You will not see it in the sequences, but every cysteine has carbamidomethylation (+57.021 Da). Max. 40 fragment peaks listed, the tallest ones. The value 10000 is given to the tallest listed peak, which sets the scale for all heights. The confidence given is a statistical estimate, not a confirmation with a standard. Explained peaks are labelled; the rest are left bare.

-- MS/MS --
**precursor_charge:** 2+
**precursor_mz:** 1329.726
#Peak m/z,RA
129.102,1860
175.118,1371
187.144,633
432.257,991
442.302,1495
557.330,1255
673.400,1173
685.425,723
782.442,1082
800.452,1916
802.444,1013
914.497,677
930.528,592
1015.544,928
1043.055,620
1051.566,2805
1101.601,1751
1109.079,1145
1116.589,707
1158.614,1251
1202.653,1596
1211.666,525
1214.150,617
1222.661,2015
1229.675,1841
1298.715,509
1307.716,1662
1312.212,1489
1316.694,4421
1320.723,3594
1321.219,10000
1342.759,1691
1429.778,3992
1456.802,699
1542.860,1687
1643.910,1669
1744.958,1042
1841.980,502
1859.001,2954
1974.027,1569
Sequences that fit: not identified

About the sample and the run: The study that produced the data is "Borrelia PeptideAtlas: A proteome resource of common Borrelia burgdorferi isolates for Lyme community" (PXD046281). The sample originates from Borreliella burgdorferi. Sample details: run type: fraction series; strain: B31-5A4; extract: total proteome, high pH reversed-phase fractionation; fraction: fraction 5.